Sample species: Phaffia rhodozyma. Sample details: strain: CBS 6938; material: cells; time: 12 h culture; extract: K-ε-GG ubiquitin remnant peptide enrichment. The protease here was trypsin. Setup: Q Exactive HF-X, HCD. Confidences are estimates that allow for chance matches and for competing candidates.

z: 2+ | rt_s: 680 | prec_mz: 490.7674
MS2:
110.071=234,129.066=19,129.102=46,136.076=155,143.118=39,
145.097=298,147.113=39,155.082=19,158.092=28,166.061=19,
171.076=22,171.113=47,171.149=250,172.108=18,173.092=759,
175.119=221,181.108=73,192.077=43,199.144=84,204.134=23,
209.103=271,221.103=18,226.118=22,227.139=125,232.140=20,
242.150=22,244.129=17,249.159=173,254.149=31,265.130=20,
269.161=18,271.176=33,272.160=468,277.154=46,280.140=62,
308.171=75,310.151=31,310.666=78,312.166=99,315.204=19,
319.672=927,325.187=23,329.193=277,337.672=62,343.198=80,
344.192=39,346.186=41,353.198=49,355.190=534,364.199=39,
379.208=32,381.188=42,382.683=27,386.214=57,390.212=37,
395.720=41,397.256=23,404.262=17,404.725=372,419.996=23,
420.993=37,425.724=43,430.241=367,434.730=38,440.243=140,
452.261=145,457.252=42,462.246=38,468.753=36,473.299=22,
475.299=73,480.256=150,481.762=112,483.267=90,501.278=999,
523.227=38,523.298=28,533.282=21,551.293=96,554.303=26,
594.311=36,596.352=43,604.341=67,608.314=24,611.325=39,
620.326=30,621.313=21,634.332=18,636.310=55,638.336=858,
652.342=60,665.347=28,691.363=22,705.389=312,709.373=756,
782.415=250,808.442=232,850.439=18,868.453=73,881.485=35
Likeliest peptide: TAVAHATPGR
How sure: firm
Next best: nothing close
Modified residues: none
Calculated monoisotopic mass: 979.5199 Da
Precursor error: +0.3 ppm
Bond coverage: 9 of 9
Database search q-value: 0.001
Protein's organism: Phaffia rhodozyma
Order taken from the database: none
Marked peaks: 175.119 = y1 +R; 232.140 = y2 +G; 329.193 = y3 +P; 430.241 = y4 +T; 501.278 = y5 +A; 638.336 = y6 +H; 319.672 = y6++; 709.373 = y7 +A; 355.190 = y7++; 808.442 = y8 +V; 404.725 = y8++; 440.243 = y9++ +A; 173.092 = b2 +TA; 272.160 = b3 +V; 343.198 = b4 +A; 480.256 = b5 +H; 551.293 = b6 +A; 652.342 = b7 +T; 158.092 = y1-NH3; 312.166 = y3-NH3; 483.267 = y5-H2O; 620.326 = y6-H2O; 621.313 = y6-NH3; 310.666 = y6-H2O++; 691.363 = y7-H2O; 346.186 = y7-H2O++; 395.720 = y8-H2O++; 155.082 = b2-H2O; 254.149 = b3-H2O; 325.187 = b4-H2O; 462.246 = b5-H2O; 533.282 = b6-H2O; 634.332 = b7-H2O; 145.097 = a2; 315.204 = a4; 452.261 = a5; 523.298 = a6; 481.762 = prec-H2O++; 143.118 = int AV-CO; 171.113 = int AV; 181.108 = int AH-CO; 209.103 = int AH; 242.150 = int AVA; 280.140 = int AHA; 308.171 = int VAH; 310.151 = int HAT; 379.208 = int AVAH; 381.188 = int AHAT; 110.071 = imm. H